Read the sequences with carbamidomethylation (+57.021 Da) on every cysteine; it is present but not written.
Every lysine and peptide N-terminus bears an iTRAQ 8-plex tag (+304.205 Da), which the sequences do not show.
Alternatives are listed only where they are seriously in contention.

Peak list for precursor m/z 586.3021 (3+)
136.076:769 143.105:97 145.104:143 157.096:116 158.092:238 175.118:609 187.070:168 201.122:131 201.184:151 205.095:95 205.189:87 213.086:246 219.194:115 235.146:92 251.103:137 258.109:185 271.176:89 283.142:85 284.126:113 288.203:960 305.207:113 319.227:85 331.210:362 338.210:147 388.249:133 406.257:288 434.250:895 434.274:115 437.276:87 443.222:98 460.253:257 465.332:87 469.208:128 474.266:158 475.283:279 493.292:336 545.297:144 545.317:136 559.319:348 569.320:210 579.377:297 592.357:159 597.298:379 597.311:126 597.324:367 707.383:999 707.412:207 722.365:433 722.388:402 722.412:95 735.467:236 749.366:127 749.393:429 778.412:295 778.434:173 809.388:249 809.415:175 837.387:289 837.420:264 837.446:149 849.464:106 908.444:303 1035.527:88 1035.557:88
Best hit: TSVDAAADYVEGVR (almost certain, 99%)
PTMs: only the fixed ones; Elemental formula: C68[13C]7H121N20[15N]O27; Share of listed intensity explained: 40%; Cleavages seen: 12 of 13; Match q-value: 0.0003; From protein: Dihydroorotate dehydrogenase (quinone), mitochondrial (DHODH, A0ABI7WE79); Location: 186-199; Protein's organism: Felis catus; Precursor neutral mass: 1755.884 Da; Residues the ladder does not order: G12-V13
What each peak is: 136.076: imm. Y, 158.092: y1-17, 175.118: y1, 258.109: internal-DAA, 331.210: y3, 406.257: b1, 443.222: y4-17, 460.253: y4, 475.283: b2-18, 493.292: b2, 559.319: y5, 592.357: b3, 707.383: b4, 722.388: y6, 778.434: b5, 837.420: y7, 849.464: b6, 908.444: y8, 1035.527: b8

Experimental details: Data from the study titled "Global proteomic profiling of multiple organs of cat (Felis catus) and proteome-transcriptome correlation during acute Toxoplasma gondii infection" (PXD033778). Sampled organism(s): Felis catus. The sample: time: 7 days post-infection. The protein sample was treated with trypsin for digestion. These spectra were measured on TripleTOF 5600.